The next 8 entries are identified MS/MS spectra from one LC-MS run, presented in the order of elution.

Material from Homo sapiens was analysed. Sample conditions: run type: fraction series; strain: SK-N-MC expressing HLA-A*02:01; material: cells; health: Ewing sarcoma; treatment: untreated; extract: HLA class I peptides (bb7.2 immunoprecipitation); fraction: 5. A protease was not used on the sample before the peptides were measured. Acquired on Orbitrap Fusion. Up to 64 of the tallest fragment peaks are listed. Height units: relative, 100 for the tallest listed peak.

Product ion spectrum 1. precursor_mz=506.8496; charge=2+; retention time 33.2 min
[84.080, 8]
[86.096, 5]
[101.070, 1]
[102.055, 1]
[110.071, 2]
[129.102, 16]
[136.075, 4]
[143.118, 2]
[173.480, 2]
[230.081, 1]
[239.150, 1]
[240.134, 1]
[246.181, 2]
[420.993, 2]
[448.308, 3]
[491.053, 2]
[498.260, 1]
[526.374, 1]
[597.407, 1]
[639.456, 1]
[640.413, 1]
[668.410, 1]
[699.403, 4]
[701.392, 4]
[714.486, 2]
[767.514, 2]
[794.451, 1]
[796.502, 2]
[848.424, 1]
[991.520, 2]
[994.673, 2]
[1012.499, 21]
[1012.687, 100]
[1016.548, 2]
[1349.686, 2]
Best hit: GLKKVIQKV (prob. 90%)
Mods: none; Intensity explained: 62%; Cleavages seen: 5 of 8; Source protein: Exosome RNA helicase MTR4 (MTREX, P42285); Location: 789-797
Fragment matches:
[84.080, 8] "K-NH3 immonium"
[86.096, 5] "L/I immonium"
[101.070, 1] "Q immonium"
[102.055, 1] "none"
[110.071, 2] "none"
[129.102, 16] "none"
[136.075, 4] "none"
[143.118, 2] "a_2"
[173.480, 2] "none"
[230.081, 1] "none"
[239.150, 1] "none"
[240.134, 1] "none"
[246.181, 2] "y_2"
[420.993, 2] "none"
[448.308, 3] "b_8 2+"
[491.053, 2] "none"
[498.260, 1] "none"
[526.374, 1] "b_5"
[597.407, 1] "none"
[639.456, 1] "b_6"
[640.413, 1] "none"
[668.410, 1] "none"
[699.403, 4] "none"
[701.392, 4] "none"
[714.486, 2] "y_6"
[767.514, 2] "b_7"
[794.451, 1] "none"
[796.502, 2] "none"
[848.424, 1] "none"
[991.520, 2] "none"
[994.673, 2] "none"
[1012.499, 21] "none"
[1012.687, 100] "parent"
[1016.548, 2] "none"
[1349.686, 2] "none"

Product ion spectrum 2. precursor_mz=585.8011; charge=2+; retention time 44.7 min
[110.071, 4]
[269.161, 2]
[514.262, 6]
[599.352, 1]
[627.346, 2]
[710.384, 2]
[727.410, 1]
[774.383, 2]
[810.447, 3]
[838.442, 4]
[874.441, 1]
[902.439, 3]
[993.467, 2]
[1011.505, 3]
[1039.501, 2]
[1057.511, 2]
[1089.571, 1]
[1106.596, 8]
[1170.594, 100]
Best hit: RLEDIM(ox)QHL (prob. 85%)
Mods: oxidation on M6; Intensity explained: 89%; Cleavages seen: 5 of 8; Source protein: Centriolin (CNTRL, Q7Z7A1); Location: 1327-1335
Fragment matches:
[110.071, 4] "H immonium"
[269.161, 2] "y_2"
[514.262, 6] "b_4"
[599.352, 1] "a_5"
[627.346, 2] "b_5"
[710.384, 2] "b_6-CH4SO"
[727.410, 1] "none"
[774.383, 2] "b_6"
[810.447, 3] "none"
[838.442, 4] "b_7-CH4SO"
[874.441, 1] "a_7"
[902.439, 3] "b_7"
[993.467, 2] "none"
[1011.505, 3] "a_8"
[1039.501, 2] "b_8"
[1057.511, 2] "none"
[1089.571, 1] "none"
[1106.596, 8] "none"
[1170.594, 100] "parent"

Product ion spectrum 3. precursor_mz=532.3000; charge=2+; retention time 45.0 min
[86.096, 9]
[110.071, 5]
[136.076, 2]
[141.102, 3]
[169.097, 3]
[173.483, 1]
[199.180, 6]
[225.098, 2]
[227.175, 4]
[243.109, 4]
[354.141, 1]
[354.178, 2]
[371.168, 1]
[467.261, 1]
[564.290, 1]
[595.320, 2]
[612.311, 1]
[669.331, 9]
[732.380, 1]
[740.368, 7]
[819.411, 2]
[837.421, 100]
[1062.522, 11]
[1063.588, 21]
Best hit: LLPAGGALQHS (prob. 99%)
Mods: none; Intensity explained: 91%; Cleavages seen: 6 of 10; Source protein: Insulin receptor substrate 2 (IRS2, Q9Y4H2); Location: 418-428
Fragment matches:
[86.096, 9] "L/I immonium"
[110.071, 5] "H immonium"
[136.076, 2] "none"
[141.102, 3] "internal-PA-CO"
[169.097, 3] "internal-PA"
[173.483, 1] "none"
[199.180, 6] "a_2"
[225.098, 2] "y_2-H2O"
[227.175, 4] "b_2"
[243.109, 4] "y_2"
[354.141, 1] "y_3-NH3"
[354.178, 2] "internal-PAGGA"
[371.168, 1] "y_3"
[467.261, 1] "internal-PAGGAL"
[564.290, 1] "none"
[595.320, 2] "none"
[612.311, 1] "y_6"
[669.331, 9] "y_7"
[732.380, 1] "none"
[740.368, 7] "y_8"
[819.411, 2] "y_9-H2O"
[837.421, 100] "y_9"
[1062.522, 11] "none"
[1063.588, 21] "parent"

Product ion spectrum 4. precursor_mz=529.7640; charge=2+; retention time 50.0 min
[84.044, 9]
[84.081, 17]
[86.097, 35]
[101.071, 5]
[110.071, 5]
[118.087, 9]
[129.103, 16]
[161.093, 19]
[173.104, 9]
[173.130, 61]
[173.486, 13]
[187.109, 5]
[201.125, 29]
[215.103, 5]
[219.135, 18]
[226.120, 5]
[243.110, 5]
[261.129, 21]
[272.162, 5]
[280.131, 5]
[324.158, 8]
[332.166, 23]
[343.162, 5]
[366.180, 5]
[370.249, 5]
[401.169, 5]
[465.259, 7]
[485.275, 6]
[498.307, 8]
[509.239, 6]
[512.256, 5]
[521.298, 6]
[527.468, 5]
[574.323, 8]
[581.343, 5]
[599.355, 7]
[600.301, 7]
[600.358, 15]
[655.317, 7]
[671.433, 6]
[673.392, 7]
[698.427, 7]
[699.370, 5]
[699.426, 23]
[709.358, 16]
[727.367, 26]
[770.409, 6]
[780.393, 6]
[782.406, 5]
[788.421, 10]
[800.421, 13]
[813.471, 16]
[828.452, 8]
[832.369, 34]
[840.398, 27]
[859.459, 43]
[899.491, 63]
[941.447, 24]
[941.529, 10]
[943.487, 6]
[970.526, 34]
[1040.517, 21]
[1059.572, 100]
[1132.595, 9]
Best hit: M(ox)LAPPEGQTV (prob. 99%)
Mods: oxidation on M1; Intensity explained: 28%; Cleavages seen: 5 of 9; Source protein: Structural maintenance of chromosomes protein 2 (SMC2, O95347); Location: 1055-1064
Fragment matches:
[84.044, 9] "E-H2O immonium"
[84.081, 17] "none"
[86.097, 35] "L/I immonium"
[101.071, 5] "Q immonium"
[110.071, 5] "none"
[118.087, 9] "y_1"
[129.103, 16] "none"
[161.093, 19] "none"
[173.104, 9] "none"
[173.130, 61] "none"
[173.486, 13] "none"
[187.109, 5] "none"
[201.125, 29] "y_2-H2O"
[215.103, 5] "none"
[219.135, 18] "y_2"
[226.120, 5] "none"
[243.110, 5] "none"
[261.129, 21] "b_2"
[272.162, 5] "none"
[280.131, 5] "none"
[324.158, 8] "internal-PPE"
[332.166, 23] "b_3"
[343.162, 5] "none"
[366.180, 5] "none"
[370.249, 5] "none"
[401.169, 5] "none"
[465.259, 7] "none"
[485.275, 6] "none"
[498.307, 8] "none"
[509.239, 6] "internal-PPEGQ"
[512.256, 5] "none"
[521.298, 6] "none"
[527.468, 5] "none"
[574.323, 8] "none"
[581.343, 5] "none"
[599.355, 7] "none"
[600.301, 7] "none"
[600.358, 15] "none"
[655.317, 7] "b_6"
[671.433, 6] "none"
[673.392, 7] "none"
[698.427, 7] "none"
[699.370, 5] "none"
[699.426, 23] "none"
[709.358, 16] "y_7-H2O"
[727.367, 26] "y_7"
[770.409, 6] "none"
[780.393, 6] "y_8-H2O"
[782.406, 5] "none"
[788.421, 10] "none"
[800.421, 13] "none"
[813.471, 16] "none"
[828.452, 8] "none"
[832.369, 34] "none"
[840.398, 27] "b_8"
[859.459, 43] "none"
[899.491, 63] "none"
[941.447, 24] "b_9"
[941.529, 10] "none"
[943.487, 6] "none"
[970.526, 34] "none"
[1040.517, 21] "none"
[1059.572, 100] "none"
[1132.595, 9] "none"
Probably mixed in: SLADVDKAVAA, 2+, precursor 530.29. Ions: y_2 161.093, b_3 272.162, y_6 574.323, y_7 673.392, y_8 788.421, b_8 800.421, y_9 859.459, b_9 899.491, b_10 970.526

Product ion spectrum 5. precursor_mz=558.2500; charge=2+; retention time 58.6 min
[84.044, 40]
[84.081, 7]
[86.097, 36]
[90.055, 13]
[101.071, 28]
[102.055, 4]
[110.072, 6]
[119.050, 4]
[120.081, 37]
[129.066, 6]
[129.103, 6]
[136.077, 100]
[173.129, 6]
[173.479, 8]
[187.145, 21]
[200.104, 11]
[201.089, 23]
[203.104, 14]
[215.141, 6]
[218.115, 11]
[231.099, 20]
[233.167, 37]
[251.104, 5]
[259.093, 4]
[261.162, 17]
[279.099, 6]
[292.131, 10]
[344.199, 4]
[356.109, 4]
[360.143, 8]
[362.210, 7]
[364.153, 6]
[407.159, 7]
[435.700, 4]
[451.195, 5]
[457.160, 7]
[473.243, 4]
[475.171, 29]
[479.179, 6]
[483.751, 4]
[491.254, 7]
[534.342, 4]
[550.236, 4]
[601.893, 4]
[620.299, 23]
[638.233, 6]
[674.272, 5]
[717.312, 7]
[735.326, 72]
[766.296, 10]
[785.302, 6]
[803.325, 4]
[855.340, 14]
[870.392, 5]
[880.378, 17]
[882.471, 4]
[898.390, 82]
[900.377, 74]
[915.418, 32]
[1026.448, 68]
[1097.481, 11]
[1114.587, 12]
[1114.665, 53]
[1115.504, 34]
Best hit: FITEEDYQA (prob. 99%)
Mods: none; Intensity explained: 74%; Cleavages seen: 7 of 8; Source protein: Clathrin heavy chain 1 (CLTC, Q00610); Location: 1471-1479
Fragment matches:
[84.044, 40] "E-H2O immonium"
[84.081, 7] "none"
[86.097, 36] "L/I immonium"
[90.055, 13] "y_1"
[101.071, 28] "Q immonium"
[102.055, 4] "E immonium"
[110.072, 6] "none"
[119.050, 4] "none"
[120.081, 37] "F immonium"
[129.066, 6] "none"
[129.103, 6] "none"
[136.077, 100] "Y immonium"
[173.129, 6] "none"
[173.479, 8] "none"
[187.145, 21] "internal-IT-CO"
[200.104, 11] "y_2-H2O"
[201.089, 23] "y_2-NH3"
[203.104, 14] "internal-TE-CO"
[215.141, 6] "internal-IT"
[218.115, 11] "y_2"
[231.099, 20] "internal-TE"
[233.167, 37] "a_2"
[251.104, 5] "internal-DY-CO"
[259.093, 4] "internal-EE"
[261.162, 17] "b_2"
[279.099, 6] "internal-DY"
[292.131, 10] "internal-YQ"
[344.199, 4] "b_3-H2O"
[356.109, 4] "none"
[360.143, 8] "internal-TEE"
[362.210, 7] "b_3"
[364.153, 6] "y_3-NH3"
[407.159, 7] "internal-DYQ"
[435.700, 4] "none"
[451.195, 5] "none"
[457.160, 7] "none"
[473.243, 4] "b_4-H2O"
[475.171, 29] "internal-TEED"
[479.179, 6] "y_4-NH3"
[483.751, 4] "none"
[491.254, 7] "b_4"
[534.342, 4] "none"
[550.236, 4] "none"
[601.893, 4] "none"
[620.299, 23] "b_5"
[638.233, 6] "none"
[674.272, 5] "none"
[717.312, 7] "b_6-H2O"
[735.326, 72] "b_6"
[766.296, 10] "none"
[785.302, 6] "none"
[803.325, 4] "none"
[855.340, 14] "y_7"
[870.392, 5] "a_7"
[880.378, 17] "b_7-H2O"
[882.471, 4] "none"
[898.390, 82] "b_7"
[900.377, 74] "none"
[915.418, 32] "none"
[1026.448, 68] "b_8"
[1097.481, 11] "none"
[1114.587, 12] "none"
[1114.665, 53] "none"
[1115.504, 34] "parent"

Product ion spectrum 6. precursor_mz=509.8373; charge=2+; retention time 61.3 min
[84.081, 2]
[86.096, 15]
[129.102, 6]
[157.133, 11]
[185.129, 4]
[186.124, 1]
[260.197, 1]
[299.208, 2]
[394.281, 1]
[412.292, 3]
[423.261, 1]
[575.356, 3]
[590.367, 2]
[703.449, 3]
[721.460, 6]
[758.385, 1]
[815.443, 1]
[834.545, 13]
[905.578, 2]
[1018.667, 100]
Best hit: AILGKLYKI (prob. 99%)
Mods: none; Intensity explained: 89%; Cleavages seen: 4 of 8; Source protein: Histone-lysine N-methyltransferase 2C (KMT2C, Q8NEZ4); Location: 1504-1512
Fragment matches:
[84.081, 2] "K-NH3 immonium"
[86.096, 15] "L/I immonium"
[129.102, 6] "none"
[157.133, 11] "a_2"
[185.129, 4] "b_2"
[186.124, 1] "none"
[260.197, 1] "y_2"
[299.208, 2] "internal-LGK"
[394.281, 1] "none"
[412.292, 3] "internal-ILGK"
[423.261, 1] "y_3"
[575.356, 3] "none"
[590.367, 2] "none"
[703.449, 3] "none"
[721.460, 6] "y_6"
[758.385, 1] "none"
[815.443, 1] "none"
[834.545, 13] "y_7"
[905.578, 2] "none"
[1018.667, 100] "parent"

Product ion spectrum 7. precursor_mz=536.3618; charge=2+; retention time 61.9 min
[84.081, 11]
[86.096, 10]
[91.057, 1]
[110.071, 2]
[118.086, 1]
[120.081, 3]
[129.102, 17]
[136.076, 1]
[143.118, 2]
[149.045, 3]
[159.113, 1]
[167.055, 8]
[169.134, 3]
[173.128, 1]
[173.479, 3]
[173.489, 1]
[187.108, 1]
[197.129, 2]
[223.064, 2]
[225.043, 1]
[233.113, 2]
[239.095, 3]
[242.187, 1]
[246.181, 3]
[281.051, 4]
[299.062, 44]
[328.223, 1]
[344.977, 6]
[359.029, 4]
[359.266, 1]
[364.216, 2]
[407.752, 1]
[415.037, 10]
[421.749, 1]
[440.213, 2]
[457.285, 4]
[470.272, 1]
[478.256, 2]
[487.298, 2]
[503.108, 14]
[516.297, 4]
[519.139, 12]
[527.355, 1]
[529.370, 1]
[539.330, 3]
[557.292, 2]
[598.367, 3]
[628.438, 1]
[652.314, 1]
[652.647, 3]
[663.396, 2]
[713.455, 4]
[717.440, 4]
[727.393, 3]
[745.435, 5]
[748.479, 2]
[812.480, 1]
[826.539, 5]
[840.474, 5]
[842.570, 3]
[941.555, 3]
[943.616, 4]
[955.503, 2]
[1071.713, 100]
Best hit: KTTLVGIIKV (prob. 90%)
Mods: none; Intensity explained: 41%; Cleavages seen: 7 of 9; Source protein: WASH complex subunit 5 (WASHC5, Q12768); Location: 691-700
Fragment matches:
[84.081, 11] "K-NH3 immonium"
[86.096, 10] "L/I immonium"
[91.057, 1] "none"
[110.071, 2] "none"
[118.086, 1] "y_1"
[120.081, 3] "none"
[129.102, 17] "none"
[136.076, 1] "none"
[143.118, 2] "none"
[149.045, 3] "none"
[159.113, 1] "none"
[167.055, 8] "none"
[169.134, 3] "none"
[173.128, 1] "none"
[173.479, 3] "none"
[173.489, 1] "none"
[187.108, 1] "none"
[197.129, 2] "none"
[223.064, 2] "none"
[225.043, 1] "none"
[233.113, 2] "none"
[239.095, 3] "none"
[242.187, 1] "none"
[246.181, 3] "y_2"
[281.051, 4] "none"
[299.062, 44] "none"
[328.223, 1] "none"
[344.977, 6] "none"
[359.029, 4] "none"
[359.266, 1] "y_3"
[364.216, 2] "none"
[407.752, 1] "none"
[415.037, 10] "none"
[421.749, 1] "none"
[440.213, 2] "none"
[457.285, 4] "none"
[470.272, 1] "none"
[478.256, 2] "none"
[487.298, 2] "none"
[503.108, 14] "none"
[516.297, 4] "none"
[519.139, 12] "none"
[527.355, 1] "parent-H2O 2+"
[529.370, 1] "y_5"
[539.330, 3] "none"
[557.292, 2] "none"
[598.367, 3] "none"
[628.438, 1] "y_6"
[652.314, 1] "none"
[652.647, 3] "none"
[663.396, 2] "none"
[713.455, 4] "b_7"
[717.440, 4] "none"
[727.393, 3] "none"
[745.435, 5] "none"
[748.479, 2] "none"
[812.480, 1] "none"
[826.539, 5] "b_8"
[840.474, 5] "none"
[842.570, 3] "y_8"
[941.555, 3] "none"
[943.616, 4] "y_9"
[955.503, 2] "none"
[1071.713, 100] "parent"

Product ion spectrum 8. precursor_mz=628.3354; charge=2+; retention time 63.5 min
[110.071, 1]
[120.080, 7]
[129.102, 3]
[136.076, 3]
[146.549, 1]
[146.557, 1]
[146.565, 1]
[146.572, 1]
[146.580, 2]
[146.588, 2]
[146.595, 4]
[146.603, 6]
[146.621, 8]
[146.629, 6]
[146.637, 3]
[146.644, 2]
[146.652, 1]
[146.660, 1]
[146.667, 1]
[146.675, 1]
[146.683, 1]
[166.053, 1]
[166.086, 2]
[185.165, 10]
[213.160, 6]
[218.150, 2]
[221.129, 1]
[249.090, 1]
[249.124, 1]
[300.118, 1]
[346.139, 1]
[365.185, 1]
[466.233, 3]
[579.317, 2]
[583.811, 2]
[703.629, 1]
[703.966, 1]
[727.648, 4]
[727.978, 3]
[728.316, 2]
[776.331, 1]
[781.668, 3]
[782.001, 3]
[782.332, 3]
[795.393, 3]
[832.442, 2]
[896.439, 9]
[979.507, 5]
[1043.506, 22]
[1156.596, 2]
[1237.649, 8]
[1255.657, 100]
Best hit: VLFTDTITM(ox)KA (prob. 99%)
Mods: oxidation on M9; Intensity explained: 66%; Cleavages seen: 9 of 10; Source protein: Rapamycin-insensitive companion of mTOR (RICTOR, Q6R327); Location: 1358-1368
Fragment matches:
[110.071, 1] "none"
[120.080, 7] "F immonium"
[129.102, 3] "none"
[136.076, 3] "none"
[146.549, 1] "none"
[146.557, 1] "none"
[146.565, 1] "none"
[146.572, 1] "none"
[146.580, 2] "none"
[146.588, 2] "none"
[146.595, 4] "none"
[146.603, 6] "none"
[146.621, 8] "none"
[146.629, 6] "none"
[146.637, 3] "none"
[146.644, 2] "none"
[146.652, 1] "none"
[146.660, 1] "none"
[146.667, 1] "none"
[146.675, 1] "none"
[146.683, 1] "none"
[166.053, 1] "none"
[166.086, 2] "none"
[185.165, 10] "a_2"
[213.160, 6] "b_2"
[218.150, 2] "y_2"
[221.129, 1] "none"
[249.090, 1] "none"
[249.124, 1] "none"
[300.118, 1] "none"
[346.139, 1] "none"
[365.185, 1] "y_3"
[466.233, 3] "y_4"
[579.317, 2] "y_5"
[583.811, 2] "b_10 2+"
[703.629, 1] "none"
[703.966, 1] "none"
[727.648, 4] "none"
[727.978, 3] "none"
[728.316, 2] "none"
[776.331, 1] "none"
[781.668, 3] "none"
[782.001, 3] "none"
[782.332, 3] "none"
[795.393, 3] "y_7"
[832.442, 2] "y_8-CH4SO"
[896.439, 9] "y_8"
[979.507, 5] "y_9-CH4SO"
[1043.506, 22] "y_9"
[1156.596, 2] "y_10"
[1237.649, 8] "none"
[1255.657, 100] "parent"